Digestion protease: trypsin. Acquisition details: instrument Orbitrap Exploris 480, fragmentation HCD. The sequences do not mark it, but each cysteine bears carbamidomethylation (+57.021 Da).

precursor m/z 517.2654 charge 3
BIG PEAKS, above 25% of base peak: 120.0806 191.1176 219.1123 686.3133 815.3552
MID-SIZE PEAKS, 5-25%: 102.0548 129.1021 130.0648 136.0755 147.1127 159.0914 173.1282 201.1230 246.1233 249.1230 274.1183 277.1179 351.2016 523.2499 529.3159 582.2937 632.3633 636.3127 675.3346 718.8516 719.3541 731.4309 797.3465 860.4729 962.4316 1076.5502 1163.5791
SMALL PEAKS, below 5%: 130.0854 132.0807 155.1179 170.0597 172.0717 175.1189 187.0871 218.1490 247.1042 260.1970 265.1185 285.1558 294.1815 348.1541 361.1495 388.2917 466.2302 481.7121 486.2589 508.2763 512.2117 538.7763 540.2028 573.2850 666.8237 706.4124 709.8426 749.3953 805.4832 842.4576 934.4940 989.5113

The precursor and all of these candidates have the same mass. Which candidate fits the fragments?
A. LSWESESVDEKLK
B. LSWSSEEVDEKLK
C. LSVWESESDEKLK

Choice B, LSWSSEEVDEKLK.

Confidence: very high
Peak annotations:
ion	m/z
imm. E	102.0548
y1-H2O	129.1021
y1-NH3	130.0854
y1	147.1127
imm. W	159.0914
a2	173.1282
b2	201.1230
y2	260.1970
int. SWS	361.1495
y3	388.2917
y8-H2O^2+	486.2589
y9^2+	538.7763
y10-H2O^2+	573.2850
y10^2+	582.2937
y5	632.3633
y11-NH3^2+	666.8237
y11^2+	675.3346
y12-H2O^2+	709.8426
y12^2+	718.8516
y12^2+ isotope	719.3541
y6	731.4309
y7-H2O	842.4576
y7	860.4729
y8	989.5113
y9	1076.5502
y10	1163.5791
Probable second peptide in the scan: AFEYGDGFK, charge 2, m/z 517.23; its peaks: b2 219.1123, y2 294.1815, b3 348.1541, y3 351.2016, y4 466.2302, y5 523.2499, y6 686.3133, y7 815.3552, y8 962.4316